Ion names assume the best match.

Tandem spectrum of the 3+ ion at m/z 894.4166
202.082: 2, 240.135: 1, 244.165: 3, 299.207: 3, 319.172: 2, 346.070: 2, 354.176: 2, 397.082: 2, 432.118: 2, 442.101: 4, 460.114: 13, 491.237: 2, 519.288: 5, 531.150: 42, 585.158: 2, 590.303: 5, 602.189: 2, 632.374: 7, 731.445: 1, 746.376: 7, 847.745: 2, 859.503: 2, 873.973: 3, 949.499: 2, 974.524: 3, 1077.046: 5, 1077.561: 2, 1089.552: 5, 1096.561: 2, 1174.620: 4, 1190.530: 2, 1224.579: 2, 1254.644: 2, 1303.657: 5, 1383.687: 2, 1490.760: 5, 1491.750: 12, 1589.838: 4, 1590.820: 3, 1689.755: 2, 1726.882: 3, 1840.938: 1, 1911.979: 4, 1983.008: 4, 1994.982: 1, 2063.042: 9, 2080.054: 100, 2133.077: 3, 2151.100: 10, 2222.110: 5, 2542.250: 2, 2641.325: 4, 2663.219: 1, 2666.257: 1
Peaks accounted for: 319.172 = y3 | 519.288 = y5 | 632.374 = y6 | 731.445 = y7 | 859.503 = y8 | 974.524 = y9 | 1089.552 = y10 | 1490.760 = y13 | 1589.838 = y14 | 1726.882 = y15 | 1840.938 = y16 | 1911.979 = y17 | 1983.008 = y18 | 2080.054 = y19 | 2151.100 = y20 | 2222.110 = y21 | 346.070 = b3 | 460.114 = b4 | 531.150 = b5 | 602.189 = b6 | 2063.042 = y19-NH3 | 2133.077 = y20-H2O | 442.101 = b4-H2O | 585.158 = b6-NH3 | 432.118 = a4 | 202.082 = int SN | 240.135 = int AAP | 354.176 = int NAAP | 491.237 = int PAANH | 590.303 = int PAANHV
First choice: C[+39.9949]DSNAAPAANHVWSKDDQVLSISGR
Estimated confidence: likely, 70%
Close rivals: something else - long shot, 30%

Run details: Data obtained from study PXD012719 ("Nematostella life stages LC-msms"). Sampled organism(s): Nematostella vectensis. The enzyme used for digestion was trypsin. The experiment used Q Exactive as its mass spectrometer. Fragment m/z values are singly charged equivalents where a charge could be assigned, and as recorded otherwise.